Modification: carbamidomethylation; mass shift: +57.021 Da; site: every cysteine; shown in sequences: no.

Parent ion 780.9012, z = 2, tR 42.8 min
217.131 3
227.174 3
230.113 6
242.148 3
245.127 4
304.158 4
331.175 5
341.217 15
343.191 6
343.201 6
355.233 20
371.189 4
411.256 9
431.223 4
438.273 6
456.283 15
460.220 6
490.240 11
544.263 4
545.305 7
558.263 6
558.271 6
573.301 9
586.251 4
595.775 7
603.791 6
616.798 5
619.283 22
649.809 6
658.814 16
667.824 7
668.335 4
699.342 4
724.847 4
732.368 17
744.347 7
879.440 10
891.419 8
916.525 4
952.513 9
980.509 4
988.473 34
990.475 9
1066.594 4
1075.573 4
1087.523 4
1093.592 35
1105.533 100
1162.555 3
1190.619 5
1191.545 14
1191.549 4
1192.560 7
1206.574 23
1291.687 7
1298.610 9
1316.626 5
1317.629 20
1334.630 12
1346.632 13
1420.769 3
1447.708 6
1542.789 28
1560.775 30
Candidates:
  LLQTPEFLEWER (good)
Modifications: none | Explained intensity: 49% | Cleavages seen: 9 of 11 | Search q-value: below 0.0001 | From protein: Glutathione S-transferase (CCNA_02569, A0A0H3CA44) | Taxon: Caulobacter vibrioides | Measured neutral mass: 1559.788 Da | Residues whose order the peaks leave open: P5-E6, E11-R12
Ion assignments: 227.17 b2, 230.11 int(QT), 242.15 int(LQ), 304.16 y2, 355.23 b3, 431.22 y6-H2O^2, 438.27 b4-H2O, 456.28 b4, 490.24 y3, 544.26 y8-H2O^2, 603.79 y9^2, 619.28 y4, 658.81 y10-H2O^2, 667.82 y10^2, 732.37 y5, 879.44 y6, 990.48 y7-H2O, 1087.52 y8-H2O, 1105.53 y8, 1206.57 y9, 1316.63 y10-H2O, 1317.63 y10-NH3, 1334.63 y10, 1447.71 y11

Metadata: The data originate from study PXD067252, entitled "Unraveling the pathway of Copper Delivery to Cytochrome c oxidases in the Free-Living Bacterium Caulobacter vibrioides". The sample was taken from Caulobacter vibrioides NA1000. Proteolysis: trypsin. Instrument | timsTOF Pro.